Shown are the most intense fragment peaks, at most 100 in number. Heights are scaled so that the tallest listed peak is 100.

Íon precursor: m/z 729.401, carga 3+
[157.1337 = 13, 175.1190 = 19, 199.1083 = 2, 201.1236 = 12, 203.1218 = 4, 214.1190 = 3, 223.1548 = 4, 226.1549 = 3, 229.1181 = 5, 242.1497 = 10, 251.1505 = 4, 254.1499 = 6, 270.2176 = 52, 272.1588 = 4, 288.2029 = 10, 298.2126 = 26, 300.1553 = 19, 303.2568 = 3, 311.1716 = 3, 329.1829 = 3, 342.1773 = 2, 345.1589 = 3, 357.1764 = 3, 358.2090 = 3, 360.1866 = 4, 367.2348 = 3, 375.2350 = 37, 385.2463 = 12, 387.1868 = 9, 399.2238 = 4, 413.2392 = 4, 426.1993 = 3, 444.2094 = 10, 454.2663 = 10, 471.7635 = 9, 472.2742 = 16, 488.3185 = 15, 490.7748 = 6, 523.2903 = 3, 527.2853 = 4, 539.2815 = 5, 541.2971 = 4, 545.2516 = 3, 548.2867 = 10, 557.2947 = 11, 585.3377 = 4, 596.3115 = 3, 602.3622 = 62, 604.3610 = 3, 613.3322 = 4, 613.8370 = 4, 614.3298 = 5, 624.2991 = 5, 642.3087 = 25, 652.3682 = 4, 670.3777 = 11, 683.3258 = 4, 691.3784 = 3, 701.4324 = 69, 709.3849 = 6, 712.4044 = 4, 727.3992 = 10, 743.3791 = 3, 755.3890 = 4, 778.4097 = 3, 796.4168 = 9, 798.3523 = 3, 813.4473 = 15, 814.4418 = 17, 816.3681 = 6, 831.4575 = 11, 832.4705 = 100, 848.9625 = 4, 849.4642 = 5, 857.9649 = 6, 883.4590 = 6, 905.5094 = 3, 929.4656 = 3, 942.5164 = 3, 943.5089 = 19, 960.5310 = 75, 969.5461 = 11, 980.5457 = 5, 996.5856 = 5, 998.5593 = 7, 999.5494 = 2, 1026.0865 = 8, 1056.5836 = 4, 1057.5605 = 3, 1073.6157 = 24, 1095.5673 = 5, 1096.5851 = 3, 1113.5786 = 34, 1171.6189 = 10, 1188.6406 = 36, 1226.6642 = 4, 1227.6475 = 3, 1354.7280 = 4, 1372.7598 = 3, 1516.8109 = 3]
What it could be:
1) (+56.03)-KISSPTGSK(+56.03)DLQMVNISLR (prob. 70%)
2) K(+56.03)ISSPTGSK(+56.03)DLQMVNISLR (prob. 10%)
Fragment matches (best match): 157.13 a1, 175.12 y1, 199.11 int(PT), 201.12 int(IS), 214.12 int(VN), 229.12 int(DL), 242.15 int(LQ), 254.15 int(SK(+56.03)-H2O), 270.22 a2, 272.16 int(SK(+56.03)), 288.20 y2, 298.21 b2, 300.16 int(K(+56.03)D), 311.17 int(GSK(+56.03)-H2O), 329.18 int(GSK(+56.03)), 345.16 int(MVN), 357.18 int(DLQ), 358.21 y3-NH3, 367.23 b3-H2O, 375.24 y3, 385.25 b3, 387.19 int(SK(+56.03)D), 413.24 int(K(+56.03)DL), 444.21 int(GSK(+56.03)D), 454.27 b4-H2O, 471.76 y8-H2O²⁺, 472.27 b4, 488.32 y4, 490.77 b9-H2O²⁺, 527.29 int(PTGSK(+56.03)), 541.30 int(K(+56.03)DLQ), 548.29 b10-H2O²⁺, 557.29 b10²⁺, 585.34 y5-NH3, 602.36 y5, 613.84 b11²⁺, 642.31 int(PTGSK(+56.03)D), 652.37 b6-H2O, 670.38 b6, 701.43 y6, 709.38 b7-H2O, 727.40 b7, 743.38 b13²⁺, 796.42 b8-H2O, 832.47 y7, 848.96 y15-H2O²⁺, 849.46 y15-H2O²⁺ iso1, 857.96 y15²⁺, 942.52 y8-H2O, 943.51 y8-NH3, 960.53 y8, 980.55 b9-H2O, 998.56 b9, 1056.58 y9-NH3, 1073.62 y9, 1095.57 b10-H2O, 1113.58 b10, 1171.62 y10-NH3, 1188.64 y10, 1226.66 b11, 1354.73 b12, 1372.76 y11, 1516.81 y13

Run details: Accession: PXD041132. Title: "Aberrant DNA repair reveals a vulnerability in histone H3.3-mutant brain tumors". Taxonomy: Homo sapiens. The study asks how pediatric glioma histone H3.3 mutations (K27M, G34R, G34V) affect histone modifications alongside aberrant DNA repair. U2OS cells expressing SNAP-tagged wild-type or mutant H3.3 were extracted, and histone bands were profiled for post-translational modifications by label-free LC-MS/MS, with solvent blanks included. Enzyme used for proteolysis: trypsin. Instrument: Q Exactive HF, HCD.